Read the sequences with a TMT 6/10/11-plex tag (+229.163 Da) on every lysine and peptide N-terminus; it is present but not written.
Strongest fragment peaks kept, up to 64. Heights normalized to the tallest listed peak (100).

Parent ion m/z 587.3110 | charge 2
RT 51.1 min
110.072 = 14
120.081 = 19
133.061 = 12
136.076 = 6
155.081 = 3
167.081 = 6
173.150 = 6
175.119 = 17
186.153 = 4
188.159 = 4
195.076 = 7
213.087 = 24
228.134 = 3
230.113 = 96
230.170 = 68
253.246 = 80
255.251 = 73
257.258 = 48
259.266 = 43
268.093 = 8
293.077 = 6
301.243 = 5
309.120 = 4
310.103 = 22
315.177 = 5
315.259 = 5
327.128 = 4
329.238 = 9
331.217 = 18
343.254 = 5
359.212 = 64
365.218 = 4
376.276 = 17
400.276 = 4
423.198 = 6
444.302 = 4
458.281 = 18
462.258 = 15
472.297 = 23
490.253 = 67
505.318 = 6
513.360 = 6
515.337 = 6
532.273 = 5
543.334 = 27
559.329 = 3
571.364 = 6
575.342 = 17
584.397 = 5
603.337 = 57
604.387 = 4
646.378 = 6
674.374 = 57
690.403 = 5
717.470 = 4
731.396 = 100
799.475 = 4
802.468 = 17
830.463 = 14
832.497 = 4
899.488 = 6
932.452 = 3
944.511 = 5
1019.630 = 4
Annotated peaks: {"y1+": 133.06, "y2+": 230.11, "b1+": 359.21, "b2+": 490.25, "b3+": 603.34, "b4+": 674.37, "b5+": 731.40, "b6+": 830.46, "b7+": 944.51, "y2-NH3+": 213.09, "y3-NH3+": 327.13, "a1+": 331.22, "a2+": 462.26, "a3+": 575.34, "a4+": 646.38, "a6+": 802.47, "int(AGV)": 228.13, "tag ion": 230.17}
Rank 1: EMLAGVNPN [95%]; EMIAGVNPN [5%]
Modifications: only the fixed ones
Formula: C47[13C]4H85N12[15N]O16S
Calculated mass: 1172.6062 Da
Explained intensity: 53%
Bonds covered: 8 of 8
Precursor neutral mass: 1172.607 Da
Stretches of unproven order: none

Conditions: Organism(s): Lathyrus oleraceus subsp. oleraceus. Sample details: material: seed protein isolate. Protein cleavage by trypsin. The experiment used Q Exactive as its mass spectrometer.